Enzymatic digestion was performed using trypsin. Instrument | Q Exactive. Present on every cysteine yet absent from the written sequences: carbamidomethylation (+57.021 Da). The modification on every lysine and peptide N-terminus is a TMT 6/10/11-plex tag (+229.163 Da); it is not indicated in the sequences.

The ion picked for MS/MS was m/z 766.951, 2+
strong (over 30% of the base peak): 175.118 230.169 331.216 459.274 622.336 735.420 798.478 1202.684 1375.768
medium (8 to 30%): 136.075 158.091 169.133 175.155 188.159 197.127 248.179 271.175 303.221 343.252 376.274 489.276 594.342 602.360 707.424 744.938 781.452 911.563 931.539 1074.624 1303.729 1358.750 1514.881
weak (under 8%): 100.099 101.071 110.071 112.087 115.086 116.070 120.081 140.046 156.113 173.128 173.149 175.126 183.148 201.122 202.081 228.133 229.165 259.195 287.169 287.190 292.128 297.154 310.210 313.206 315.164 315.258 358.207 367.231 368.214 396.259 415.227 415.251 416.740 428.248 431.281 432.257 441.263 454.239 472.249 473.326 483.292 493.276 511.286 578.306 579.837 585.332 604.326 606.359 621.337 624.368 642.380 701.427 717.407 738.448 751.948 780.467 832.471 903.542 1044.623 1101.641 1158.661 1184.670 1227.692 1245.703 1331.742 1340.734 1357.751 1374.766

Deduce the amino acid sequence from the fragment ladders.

The 2+ precursor at m/z 766.951 corresponds to a neutral mass of 1531.887 Da.

For the y series, read from the C-terminus and start from water plus a proton (19.018):
y1 175.118: +156.100 = R
y ion 432.257: +257.139 = possibly R + T (order not shown)
y ion 489.276: +57.019 = G
y ion 602.360: +113.084 = L/I
y ion 701.427: +99.067 = V
y ion 798.478: +97.051 = P
y ion 911.563: +113.085 = L/I
y ion 1074.624: +163.061 = Y
y ion 1202.684: +128.060 = Q
Remaining mass between the last y ion and MH+: 330.21 = T with the terminal +229.16

In the b series, reading runs from the N-terminus and begins at a proton (1.007):
b1 331.216: +330.209 = T with the terminal +229.16
b2 459.274: +128.058 = Q
b3 622.336: +163.062 = Y
b4 735.420: +113.084 = L/I
b5 832.471: +97.051 = P
b6 931.539: +99.068 = V
b7 1044.623: +113.084 = L/I
b8 1101.641: +57.018 = G
b9 1158.661: +57.020 = G
b10 1245.703: +87.042 = S
Delta mass, final b ion to full peptide (MH+ minus water): 269.18 = possibly L/I + R (order not shown)

Between the cleavages of b 1245.703 and y 175.118, by the precursor mass: 113.08 = L/I

Peptide match TQYIPVLGGSLR; calc. mass 1531.893 Da. Note that the steps do not separate L from I.

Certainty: high
Labelled peaks: 101.071 = immonium Q, 112.087 = immonium R-NH3, 136.075 = immonium Y, 158.091 = y1-NH3, 169.133 = int PV-CO, 173.128 = int SL-CO, 175.118 = y1, 197.127 = int PV, 201.122 = int SL, 202.081 = int GGS, 228.133 = int LGG, 230.169 = cleaved tag, 271.175 = y2-NH3, 292.128 = int QY, 303.221 = a1, 310.210 = int IPV, 315.164 = int LGGS, 331.216 = b1, 358.207 = y3-NH3, 367.231 = int PVLG, 415.227 = y4-NH3, 431.281 = a2, 432.257 = y4, 441.263 = b2-H2O, 459.274 = b2, 472.249 = y5-NH3, 489.276 = y5, 511.286 = int PVLGGS, 585.332 = y6-NH3, 594.342 = a3, 602.360 = y6, 604.326 = b3-H2O, 622.336 = b3, 701.427 = y7, 707.424 = a4, 717.407 = b4-H2O, 735.420 = b4, 780.467 = y8-H2O, 781.452 = y8-NH3, 798.478 = y8, 832.471 = b5, 903.542 = a6, 911.563 = y9, 931.539 = b6, 1044.623 = b7, 1074.624 = y10, 1101.641 = b8, 1158.661 = b9, 1184.670 = y11-H2O, 1202.684 = y11, 1227.692 = b10-H2O, 1245.703 = b10